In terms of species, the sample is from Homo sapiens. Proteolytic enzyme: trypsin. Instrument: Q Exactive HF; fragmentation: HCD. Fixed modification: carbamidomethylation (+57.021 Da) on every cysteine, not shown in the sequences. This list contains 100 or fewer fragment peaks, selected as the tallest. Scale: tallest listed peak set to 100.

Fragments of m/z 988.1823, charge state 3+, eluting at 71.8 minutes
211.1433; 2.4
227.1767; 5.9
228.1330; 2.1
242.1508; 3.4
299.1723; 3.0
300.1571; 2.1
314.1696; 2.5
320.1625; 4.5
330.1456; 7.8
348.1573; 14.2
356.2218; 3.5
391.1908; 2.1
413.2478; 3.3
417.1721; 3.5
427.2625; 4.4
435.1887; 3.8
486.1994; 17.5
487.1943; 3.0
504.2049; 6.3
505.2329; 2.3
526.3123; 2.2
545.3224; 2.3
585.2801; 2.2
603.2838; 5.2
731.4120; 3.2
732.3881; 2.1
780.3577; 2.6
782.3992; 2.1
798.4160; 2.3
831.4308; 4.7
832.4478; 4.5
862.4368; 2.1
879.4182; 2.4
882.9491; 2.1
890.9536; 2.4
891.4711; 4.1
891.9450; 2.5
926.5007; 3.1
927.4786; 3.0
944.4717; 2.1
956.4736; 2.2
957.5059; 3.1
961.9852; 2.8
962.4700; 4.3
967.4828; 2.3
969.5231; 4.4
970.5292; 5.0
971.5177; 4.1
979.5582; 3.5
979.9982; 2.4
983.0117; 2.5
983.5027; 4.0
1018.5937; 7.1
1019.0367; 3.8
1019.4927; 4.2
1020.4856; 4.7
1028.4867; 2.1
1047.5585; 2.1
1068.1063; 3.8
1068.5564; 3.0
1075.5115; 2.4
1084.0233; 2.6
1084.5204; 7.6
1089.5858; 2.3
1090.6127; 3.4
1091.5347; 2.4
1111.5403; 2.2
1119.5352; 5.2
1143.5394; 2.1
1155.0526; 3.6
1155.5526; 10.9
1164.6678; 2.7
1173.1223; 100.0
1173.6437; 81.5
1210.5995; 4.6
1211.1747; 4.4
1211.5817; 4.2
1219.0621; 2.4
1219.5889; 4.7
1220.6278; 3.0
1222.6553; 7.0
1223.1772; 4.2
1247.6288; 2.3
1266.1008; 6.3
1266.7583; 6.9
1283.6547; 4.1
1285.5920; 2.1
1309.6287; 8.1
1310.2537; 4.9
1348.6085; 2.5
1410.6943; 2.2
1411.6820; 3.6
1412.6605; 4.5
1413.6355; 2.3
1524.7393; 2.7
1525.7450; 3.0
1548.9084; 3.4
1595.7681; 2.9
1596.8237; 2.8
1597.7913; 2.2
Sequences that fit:
* ILQ(deam)AVQAAEDAAGQALQQADHTWATVVR (prob. 0.60)
* ILQAVQ(deam)AAEDAAGQALQQADHTWATVVR (prob. 0.25)
* something unlisted (prob. 0.15)
Same sequence; the site is what is uncertain.
Protein: Laminin subunit alpha-5 (LAMA5, O15230); Protein's organism: Homo sapiens
Peak annotations for the leading candidate: y6 = 731.41, y7 = 832.45, y8 = 969.52, y11 = 1283.65, y12 = 1411.68, y14^2 = 798.42, y15^2 = 862.44, y16^2 = 890.95, y18^2 = 961.99, y19^2 = 1019.49, y20^2 = 1084.02, y21^2 = 1119.54, y22^2 = 1155.05, b2 = 227.18, b3 = 356.22, b4 = 427.26, b5 = 526.31, b11 = 1111.54, y20-NH3^2 = 1075.51, y23-NH3^2 = 1210.60, y8 isotope = 970.53